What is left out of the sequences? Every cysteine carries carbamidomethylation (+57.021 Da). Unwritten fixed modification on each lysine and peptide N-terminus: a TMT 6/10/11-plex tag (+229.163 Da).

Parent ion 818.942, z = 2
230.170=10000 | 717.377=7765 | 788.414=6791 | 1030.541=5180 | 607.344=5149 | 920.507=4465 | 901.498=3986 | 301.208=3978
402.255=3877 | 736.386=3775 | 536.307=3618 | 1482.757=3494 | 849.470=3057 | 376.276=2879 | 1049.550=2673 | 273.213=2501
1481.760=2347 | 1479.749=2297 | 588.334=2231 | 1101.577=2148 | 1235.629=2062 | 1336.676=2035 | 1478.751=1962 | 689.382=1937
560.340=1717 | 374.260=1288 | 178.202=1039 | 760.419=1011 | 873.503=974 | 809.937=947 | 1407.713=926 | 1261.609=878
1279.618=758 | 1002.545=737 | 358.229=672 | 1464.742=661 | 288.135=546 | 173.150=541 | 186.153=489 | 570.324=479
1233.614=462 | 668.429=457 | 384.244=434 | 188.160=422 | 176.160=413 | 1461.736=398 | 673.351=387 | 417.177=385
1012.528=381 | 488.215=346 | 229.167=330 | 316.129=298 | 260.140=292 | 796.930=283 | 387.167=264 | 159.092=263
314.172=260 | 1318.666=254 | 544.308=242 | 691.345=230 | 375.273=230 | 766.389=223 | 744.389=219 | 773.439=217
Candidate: ATWEALEACK
Match confidence: high
Modifications: only the fixed ones
Chemical formula: C67[13C]8H119N15[15N]2O21S
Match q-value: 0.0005
Organism: Mus musculus
Measured neutral mass: 1635.869 Da
Peptide ends: one end was not made by the enzyme
Stretches of unproven order: none
Interpreted peaks: 376.276: y(1), 536.307: y(2), 607.344: y(3), 736.386: y(4), 849.470: y(5), 920.507: y(6), 1049.550: y(7), 1235.629: y(8), 1336.676: y(9), 301.208: b(1), 402.255: b(2), 588.334: b(3), 717.377: b(4), 788.414: b(5), 901.498: b(6), 1030.541: b(7), 1101.577: b(8), 1261.609: b(9), 1318.666: y(9)-H2O, 384.244: b(2)-H2O, 570.324: b(3)-H2O, 1012.528: b(7)-H2O, 273.213: a(1), 374.260: a(2), 560.340: a(3), 689.382: a(4), 760.419: a(5), 873.503: a(6), 1002.545: a(7), 1233.614: a(9), 809.937: prec-H2O²⁺, 260.140: internal-TW-CO, 288.135: internal-TW, 314.172: internal-EAL, 316.129: internal-WE, 387.167: internal-WEA, 417.177: internal-TWE, 488.215: internal-TWEA, 159.092: imm(W), 230.170: tag ion

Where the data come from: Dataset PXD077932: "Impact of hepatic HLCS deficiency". Sample origin: Mus musculus. Conditions of this sample: run type: fraction series; material: liver; genotype: Hlcs floxed; time: 24 h fasted; tmt mix: eGFP-injected control and iCre-injected Hlcs liver knockout; fraction: 4. The digesting enzyme was trypsin. Instrument: Orbitrap Fusion Lumos; fragmentation: HCD.